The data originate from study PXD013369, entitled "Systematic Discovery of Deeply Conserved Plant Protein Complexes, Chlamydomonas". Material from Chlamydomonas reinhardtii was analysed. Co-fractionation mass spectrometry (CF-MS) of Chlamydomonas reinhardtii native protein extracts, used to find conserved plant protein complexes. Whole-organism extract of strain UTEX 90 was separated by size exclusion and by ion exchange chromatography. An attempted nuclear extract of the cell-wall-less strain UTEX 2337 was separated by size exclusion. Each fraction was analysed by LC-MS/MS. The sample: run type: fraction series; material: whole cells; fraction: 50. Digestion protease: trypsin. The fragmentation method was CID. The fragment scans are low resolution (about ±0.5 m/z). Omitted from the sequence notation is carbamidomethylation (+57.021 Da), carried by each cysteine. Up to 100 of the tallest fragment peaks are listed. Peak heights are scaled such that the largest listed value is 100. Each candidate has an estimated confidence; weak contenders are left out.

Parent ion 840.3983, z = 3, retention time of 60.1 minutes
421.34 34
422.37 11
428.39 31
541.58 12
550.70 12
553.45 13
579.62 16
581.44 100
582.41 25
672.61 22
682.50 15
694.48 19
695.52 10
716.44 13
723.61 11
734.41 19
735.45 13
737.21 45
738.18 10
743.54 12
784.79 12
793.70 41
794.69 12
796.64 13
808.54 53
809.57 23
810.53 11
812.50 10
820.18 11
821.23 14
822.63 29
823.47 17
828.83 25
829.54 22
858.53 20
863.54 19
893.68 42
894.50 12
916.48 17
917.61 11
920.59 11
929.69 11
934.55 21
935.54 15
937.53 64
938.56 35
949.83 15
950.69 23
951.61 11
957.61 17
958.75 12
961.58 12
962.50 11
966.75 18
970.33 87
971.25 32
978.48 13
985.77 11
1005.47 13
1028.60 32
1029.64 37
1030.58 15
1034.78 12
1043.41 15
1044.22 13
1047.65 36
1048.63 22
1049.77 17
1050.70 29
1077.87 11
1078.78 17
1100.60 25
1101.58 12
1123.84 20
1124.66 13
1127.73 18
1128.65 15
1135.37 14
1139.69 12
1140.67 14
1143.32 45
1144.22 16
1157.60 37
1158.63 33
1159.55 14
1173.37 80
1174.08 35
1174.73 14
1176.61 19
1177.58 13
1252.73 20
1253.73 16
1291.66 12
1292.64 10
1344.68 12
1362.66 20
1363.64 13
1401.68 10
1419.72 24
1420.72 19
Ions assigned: y3 +FVR (421.34), y4 +C (581.44), y5 +L (694.48), y6 +N (808.54), y7 +E (937.53), y8 +Y (1100.60), y9 +G (1157.60), y11 2+ +DA (672.61), y12 2+ +E (737.21), y13 2+ +L (793.70), y15 2+ +EA (893.68), y17 2+ +AL (985.77), y20 2+ +SID (1143.32), b7 (734.41), b8 +E (863.54), b9 +A (934.55), b10 +L (1047.65), b11 +E (1176.61), b12 +D (1291.66), b13 +A (1362.66), b14 +G (1419.72), b18 2+ (970.33), b20 2+ +CF (1123.84), b21 2+ +V (1173.37), b7-H2O (716.44), b9-H2O (916.48), b10-H2O (1029.64), b13-H2O (1344.68), b14-H2O (1401.68), y3 13C (422.37), y4 13C (582.41), y5 13C (695.52), y6 13C (809.57), b9-H2O 13C (917.61), b9 13C (935.54), y7 13C (938.56), b10-H2O 13C (1030.58), b10 13C (1048.63), y8 13C (1101.58), y9 13C (1158.63), b11 13C (1177.58), b12 13C (1292.64), b13 13C (1363.64), b14 13C (1420.72)
ID: AYSIDALEALEDAGYENLCFVR
Estimated probability: 0.99
Alternatives: -
Mods: only the fixed ones; Explained intensity: 58%; Taxon: Chlamydomonas reinhardtii; Observed mass: 2518.173 Da